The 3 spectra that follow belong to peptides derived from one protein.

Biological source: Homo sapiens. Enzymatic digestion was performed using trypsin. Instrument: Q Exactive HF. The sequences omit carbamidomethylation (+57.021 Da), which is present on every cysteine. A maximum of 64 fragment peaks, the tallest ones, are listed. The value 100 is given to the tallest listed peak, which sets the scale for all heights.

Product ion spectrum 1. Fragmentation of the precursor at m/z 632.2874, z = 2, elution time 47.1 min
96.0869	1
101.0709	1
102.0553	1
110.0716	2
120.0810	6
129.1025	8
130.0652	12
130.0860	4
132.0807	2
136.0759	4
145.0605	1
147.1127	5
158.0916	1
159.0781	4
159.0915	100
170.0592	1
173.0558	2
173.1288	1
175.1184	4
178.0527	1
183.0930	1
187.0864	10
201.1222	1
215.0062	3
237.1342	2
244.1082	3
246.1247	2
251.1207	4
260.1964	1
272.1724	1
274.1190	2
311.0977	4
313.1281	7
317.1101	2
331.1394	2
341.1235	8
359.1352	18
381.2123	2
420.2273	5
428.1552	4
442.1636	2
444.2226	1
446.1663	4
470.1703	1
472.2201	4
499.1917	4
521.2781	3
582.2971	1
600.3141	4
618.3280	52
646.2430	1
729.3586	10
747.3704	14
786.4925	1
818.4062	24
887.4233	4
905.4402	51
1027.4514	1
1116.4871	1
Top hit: DGWSAQ[+0.9840]PTCIK
Est. probability: 99%
Peak labels:
159.09	W immonium
618.33	y5
905.44	y8
818.41	y7
359.14	b3
747.37	y6
729.36	y6-H2O
129.10	y1-H2O
341.12	b3-H2O
147.11	y1
420.23	y3
499.19	b5-H2O
446.17	b4
600.31	y5-H2O
472.22	int(PTCI)
130.09	y1-NH3
887.42	y8-H2O
159.08	int(SA)
428.16	b4-H2O
244.11	int(GW)
521.28	y4
173.06	b2
331.14	a3
274.12	int(WS)
246.12	int(WS-CO)
260.20	y2
145.06	a2
444.22	y8-H2O^2+
646.24	b6

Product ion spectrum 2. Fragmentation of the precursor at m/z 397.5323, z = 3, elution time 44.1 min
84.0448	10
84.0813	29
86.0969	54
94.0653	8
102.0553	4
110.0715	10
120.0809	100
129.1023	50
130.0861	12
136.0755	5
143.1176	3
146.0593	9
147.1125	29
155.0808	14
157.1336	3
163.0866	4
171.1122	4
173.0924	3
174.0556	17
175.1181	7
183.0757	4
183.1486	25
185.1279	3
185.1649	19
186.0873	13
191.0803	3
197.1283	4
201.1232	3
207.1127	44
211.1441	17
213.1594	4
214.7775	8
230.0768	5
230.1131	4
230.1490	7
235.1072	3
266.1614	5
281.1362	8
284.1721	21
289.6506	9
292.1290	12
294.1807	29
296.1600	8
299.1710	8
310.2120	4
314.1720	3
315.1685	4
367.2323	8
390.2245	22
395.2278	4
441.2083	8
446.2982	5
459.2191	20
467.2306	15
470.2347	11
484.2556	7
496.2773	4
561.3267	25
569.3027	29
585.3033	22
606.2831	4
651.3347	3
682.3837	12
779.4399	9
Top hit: TKNDFTW[+3.9949]FK
Est. probability: 90%
Peak labels:
120.08	F immonium
129.10	y1-H2O
147.11	y1
84.08	K-NH3 immonium
294.18	y2
585.30	y4
459.22	b4
467.23	y3-NH3
130.09	y1-NH3
441.21	b4-H2O
484.26	y3
230.15	b2
230.11	b4^2+
606.28	b5

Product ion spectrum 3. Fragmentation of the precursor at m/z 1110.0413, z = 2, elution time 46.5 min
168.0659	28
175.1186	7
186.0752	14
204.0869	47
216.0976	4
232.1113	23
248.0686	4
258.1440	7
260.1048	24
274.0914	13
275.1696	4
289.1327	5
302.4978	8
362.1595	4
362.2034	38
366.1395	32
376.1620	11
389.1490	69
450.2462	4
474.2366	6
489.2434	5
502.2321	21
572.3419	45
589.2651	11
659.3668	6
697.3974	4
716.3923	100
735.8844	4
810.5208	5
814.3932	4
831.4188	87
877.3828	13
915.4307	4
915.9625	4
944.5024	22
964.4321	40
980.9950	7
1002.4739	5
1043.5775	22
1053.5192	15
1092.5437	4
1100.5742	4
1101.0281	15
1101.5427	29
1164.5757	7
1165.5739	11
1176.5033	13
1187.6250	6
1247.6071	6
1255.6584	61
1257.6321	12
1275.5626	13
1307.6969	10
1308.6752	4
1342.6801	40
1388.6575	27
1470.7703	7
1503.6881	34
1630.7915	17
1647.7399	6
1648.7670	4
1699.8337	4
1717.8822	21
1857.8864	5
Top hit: CVEISCKSPDVIN[+0.9840]GSPISQK
Est. probability: 99%
Peak labels:
716.39	y7
831.42	y8
389.15	b3
1255.66	y12
572.34	y5
964.43	b8
1342.68	y13
362.20	y3
1503.69	b13
1101.54	prec-NH3^2+
1388.66	b12
260.10	b2
232.11	a2
1043.58	y10
944.50	y9
502.23	b4
1630.79	y15
1101.03	prec-H2O^2+
877.38	b7
1275.56	b11
1176.50	b10
376.16	int(SCK)
589.27	b5
258.14	y2-NH3
1470.77	y14
474.24	a4
1647.74	b15
659.37	y6
1857.89	b17
289.13	int(CK)
1699.83	y16-H2O
915.96	y17^2+
275.17	y2
735.88	y14^2+
216.10	int(SQ)
248.07	int(SC)
814.39	y8-NH3

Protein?
Complement factor H (CFH, P08603).

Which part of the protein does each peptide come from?
CVEISCKSPDVINGSPISQK (205-224), DGWSAQPTCIK (497-507), TKNDFTWFK (519-527).

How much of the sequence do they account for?
Of the 1231 residues in the protein, the peptides cover 40, or 3%.